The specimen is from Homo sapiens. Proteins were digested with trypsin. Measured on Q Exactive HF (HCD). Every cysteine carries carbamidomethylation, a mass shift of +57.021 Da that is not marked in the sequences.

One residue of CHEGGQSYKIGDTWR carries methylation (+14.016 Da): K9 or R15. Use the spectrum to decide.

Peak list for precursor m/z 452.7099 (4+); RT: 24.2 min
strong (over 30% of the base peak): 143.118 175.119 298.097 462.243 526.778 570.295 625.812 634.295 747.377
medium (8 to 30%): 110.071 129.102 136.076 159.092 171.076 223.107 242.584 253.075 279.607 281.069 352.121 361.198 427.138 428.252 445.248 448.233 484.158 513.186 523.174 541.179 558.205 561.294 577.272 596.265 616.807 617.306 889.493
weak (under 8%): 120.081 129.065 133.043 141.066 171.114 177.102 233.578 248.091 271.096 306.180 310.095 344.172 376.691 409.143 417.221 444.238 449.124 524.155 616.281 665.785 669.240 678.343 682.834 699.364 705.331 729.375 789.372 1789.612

The signal assigned to y3 at 462.243, y5 at 634.295 and y6 at 747.377 is compatible with K9 and not with R15. The modification is assigned to K9: CHEGGQSYK[Methyl]IGDTWR.

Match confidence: strong, 90%
Peak assignments: 143.118: internal IG-CO | 570.295: y9²⁺ | 298.097: b2 | 634.295: y5 | 747.377: y6 | 462.243: y3 | 175.119: y1 | 526.778: y8²⁺ | 625.812: y10-NH3²⁺ | 427.138: b3 | 445.248: y7²⁺ | 541.179: b5 | 361.198: y2 | 136.076: immonium Y | 110.071: immonium H | 484.158: b4 | 577.272: y4 | 889.493: y7 | 561.294: y9-H2O²⁺ | 159.092: immonium W | 242.584: b4²⁺ | 523.174: b5-H2O | 513.186: a5 | 428.252: internal K[Methyl]IGD | 306.180: internal YK[Methyl] | 133.043: a1 | 682.834: y12-NH3²⁺ | 271.096: b5²⁺ | 669.240: b6 | 444.238: y3-H2O | 616.281: b11²⁺ | 344.172: y2-NH3 | 729.375: y6-H2O | 171.114: internal IG | 233.578: b4-H2O²⁺